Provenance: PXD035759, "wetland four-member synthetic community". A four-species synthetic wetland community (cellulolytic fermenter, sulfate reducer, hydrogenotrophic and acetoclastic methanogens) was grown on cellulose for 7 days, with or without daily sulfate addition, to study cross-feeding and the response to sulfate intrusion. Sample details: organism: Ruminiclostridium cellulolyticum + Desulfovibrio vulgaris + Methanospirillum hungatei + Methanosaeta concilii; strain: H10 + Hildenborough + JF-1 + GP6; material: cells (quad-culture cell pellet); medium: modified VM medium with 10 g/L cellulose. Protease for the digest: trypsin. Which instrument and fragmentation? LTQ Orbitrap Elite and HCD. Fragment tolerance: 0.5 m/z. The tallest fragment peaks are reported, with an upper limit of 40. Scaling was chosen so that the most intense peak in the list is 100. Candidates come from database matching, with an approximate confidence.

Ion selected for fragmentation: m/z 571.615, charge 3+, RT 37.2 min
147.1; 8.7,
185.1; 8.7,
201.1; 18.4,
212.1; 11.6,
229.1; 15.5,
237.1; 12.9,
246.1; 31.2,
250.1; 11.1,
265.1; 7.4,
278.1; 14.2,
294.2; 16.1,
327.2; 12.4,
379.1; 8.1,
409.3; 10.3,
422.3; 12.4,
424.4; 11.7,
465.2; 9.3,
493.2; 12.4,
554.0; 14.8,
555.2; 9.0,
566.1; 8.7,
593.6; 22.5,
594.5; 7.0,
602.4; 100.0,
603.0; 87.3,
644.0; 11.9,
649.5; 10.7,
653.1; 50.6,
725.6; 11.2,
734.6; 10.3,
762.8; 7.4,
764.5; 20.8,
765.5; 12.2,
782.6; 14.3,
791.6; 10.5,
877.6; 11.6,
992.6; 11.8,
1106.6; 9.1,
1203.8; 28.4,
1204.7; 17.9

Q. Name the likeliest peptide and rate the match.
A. MNYTPNDLDNIKFK [99%]

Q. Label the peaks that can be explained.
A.
mz,ion
147.1,y1 +K
294.2,y2 +F
422.3,y3 +K
649.5,y5 +NI
764.5,y6 +D
877.6,y7 +L
992.6,y8 +D
1106.6,y9 +N
554.0,y9++
1203.8,y10 +P
602.4,y10++
653.1,y11++ +T
734.6,y12++ +Y
791.6,y13++ +N
246.1,b2 +MN
409.3,b3 +Y
644.0,y11-H2O++
725.6,y12-H2O++
782.6,y13-H2O++
229.1,b2-NH3
493.2,b4-NH3
765.5,y6 13C
1204.7,y10 13C

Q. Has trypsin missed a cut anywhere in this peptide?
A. 1 in total, after K12.

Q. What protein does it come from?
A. DivIVA family protein (Ccel_0600, B8I757, Ruminiclostridium cellulolyticum), residues 1 to 14.

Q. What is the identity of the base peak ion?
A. m/z 602.4 corresponds to y10++, i.e. the last 10 residues (PNDLDNIKFK), charge 2+.

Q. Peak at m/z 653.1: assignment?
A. The ion at m/z 653.1 is y11++, corresponding to the last 11 residues (TPNDLDNIKFK), charge 2+.